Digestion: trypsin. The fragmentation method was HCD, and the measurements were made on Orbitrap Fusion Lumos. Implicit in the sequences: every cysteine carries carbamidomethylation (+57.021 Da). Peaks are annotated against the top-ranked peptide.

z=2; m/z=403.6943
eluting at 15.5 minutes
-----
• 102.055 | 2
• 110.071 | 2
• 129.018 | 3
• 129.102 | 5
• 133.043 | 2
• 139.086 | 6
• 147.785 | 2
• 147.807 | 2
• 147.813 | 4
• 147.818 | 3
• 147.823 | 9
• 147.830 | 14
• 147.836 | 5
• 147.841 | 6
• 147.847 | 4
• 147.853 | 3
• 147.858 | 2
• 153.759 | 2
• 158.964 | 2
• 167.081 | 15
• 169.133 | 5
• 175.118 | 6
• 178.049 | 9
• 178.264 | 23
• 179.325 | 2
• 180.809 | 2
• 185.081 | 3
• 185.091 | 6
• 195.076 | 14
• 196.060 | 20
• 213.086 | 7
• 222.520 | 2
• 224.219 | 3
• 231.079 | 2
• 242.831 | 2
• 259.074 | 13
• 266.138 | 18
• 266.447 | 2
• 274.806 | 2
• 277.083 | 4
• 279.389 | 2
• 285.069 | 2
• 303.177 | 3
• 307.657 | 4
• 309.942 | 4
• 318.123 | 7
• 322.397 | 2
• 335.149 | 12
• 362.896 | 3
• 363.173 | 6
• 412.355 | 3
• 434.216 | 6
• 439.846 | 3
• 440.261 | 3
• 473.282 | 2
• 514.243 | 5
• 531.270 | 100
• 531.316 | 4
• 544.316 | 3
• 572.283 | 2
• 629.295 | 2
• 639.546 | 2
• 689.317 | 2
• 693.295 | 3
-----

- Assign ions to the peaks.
  y(4) 531.270
y(4)++ 266.138
y(1) 175.118
y(3) 434.216
y(4)-NH3 514.243
y(2) 303.177

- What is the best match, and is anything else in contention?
  TSSPMQR
How sure: 90%
Alternatives: none in contention